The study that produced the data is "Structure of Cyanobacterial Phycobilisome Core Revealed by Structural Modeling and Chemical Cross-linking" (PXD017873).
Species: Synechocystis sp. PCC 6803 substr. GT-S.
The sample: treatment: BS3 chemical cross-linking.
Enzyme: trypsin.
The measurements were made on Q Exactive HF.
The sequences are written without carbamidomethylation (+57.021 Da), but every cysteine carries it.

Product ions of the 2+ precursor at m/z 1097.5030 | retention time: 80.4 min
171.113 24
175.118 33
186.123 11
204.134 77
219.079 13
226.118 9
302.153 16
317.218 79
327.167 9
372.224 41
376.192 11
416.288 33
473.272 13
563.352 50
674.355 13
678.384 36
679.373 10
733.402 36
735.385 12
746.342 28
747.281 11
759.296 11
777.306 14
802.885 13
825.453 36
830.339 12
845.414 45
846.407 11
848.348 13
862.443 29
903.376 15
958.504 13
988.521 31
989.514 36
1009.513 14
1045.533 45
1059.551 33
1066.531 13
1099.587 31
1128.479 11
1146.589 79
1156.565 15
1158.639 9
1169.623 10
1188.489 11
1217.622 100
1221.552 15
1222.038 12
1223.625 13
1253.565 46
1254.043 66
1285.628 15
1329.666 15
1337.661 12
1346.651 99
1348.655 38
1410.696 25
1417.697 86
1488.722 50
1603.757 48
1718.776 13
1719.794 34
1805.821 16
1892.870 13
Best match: GLMSSDDAAEASAYFDFVIGK
How sure: 99%
Next best: none
Molecular formula: C97H144N22O34S
Theoretical neutral mass: 2192.9936 Da
Error: -1.0 ppm
Intensity explained: 55%
Cleavages seen: 18 of 20
Protein: Allophycocyanin alpha chain (apcA, Q01951)
Residues: 139-159
Protein's organism: Synechocystis sp.
Measured neutral mass: 2192.991 Da
Peptide ends: one end was not made by the enzyme
Order not fixed by the main ion series: G1-L2, G20-K21
Ions assigned: {"b2": 171.113, "y2-H2O": 186.123, "y2": 204.134, "internal MS": 219.079, "b3": 302.153, "y3": 317.218, "y4": 416.288, "y5": 563.352, "y6": 678.384, "b8-H2O": 759.296, "b8": 777.306, "y7": 825.453, "b9-H2O": 830.339, "b9": 848.348, "y8": 988.521, "y9": 1059.551, "y10": 1146.589, "b13-H2O": 1188.489, "y11": 1217.622, "y12": 1346.651, "y13": 1417.697, "y14": 1488.722, "y15": 1603.757, "y16": 1718.776, "y17": 1805.821, "y18": 1892.870}